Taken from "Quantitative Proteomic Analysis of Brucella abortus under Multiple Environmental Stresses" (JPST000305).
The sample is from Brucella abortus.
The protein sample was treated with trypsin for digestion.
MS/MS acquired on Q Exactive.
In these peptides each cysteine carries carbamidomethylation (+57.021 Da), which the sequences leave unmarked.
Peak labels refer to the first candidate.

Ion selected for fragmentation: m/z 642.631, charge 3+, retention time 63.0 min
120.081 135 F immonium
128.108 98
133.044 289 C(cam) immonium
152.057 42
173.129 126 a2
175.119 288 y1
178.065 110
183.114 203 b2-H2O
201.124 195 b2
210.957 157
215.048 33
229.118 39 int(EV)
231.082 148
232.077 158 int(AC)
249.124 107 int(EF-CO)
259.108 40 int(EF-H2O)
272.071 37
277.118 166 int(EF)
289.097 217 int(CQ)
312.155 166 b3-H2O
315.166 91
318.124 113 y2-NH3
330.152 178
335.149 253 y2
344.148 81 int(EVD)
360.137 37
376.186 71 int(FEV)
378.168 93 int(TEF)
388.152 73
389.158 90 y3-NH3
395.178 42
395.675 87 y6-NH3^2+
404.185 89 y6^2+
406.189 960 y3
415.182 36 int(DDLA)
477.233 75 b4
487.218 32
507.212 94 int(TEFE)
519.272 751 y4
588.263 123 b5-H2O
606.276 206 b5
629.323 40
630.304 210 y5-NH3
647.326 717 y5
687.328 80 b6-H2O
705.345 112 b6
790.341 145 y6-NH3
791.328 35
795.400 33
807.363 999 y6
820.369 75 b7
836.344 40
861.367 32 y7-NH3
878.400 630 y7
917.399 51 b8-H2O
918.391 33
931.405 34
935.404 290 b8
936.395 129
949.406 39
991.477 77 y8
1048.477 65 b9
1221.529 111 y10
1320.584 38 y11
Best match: VTEFEVDDLACQIACR (99%)
Mods: only the fixed ones | Calculated monoisotopic mass: 1924.8659 Da | Cleavages seen: 13 of 15 | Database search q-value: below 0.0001 | Neutral mass: 1924.871 Da | Residues the ladder does not order: V1-T2, E3-F4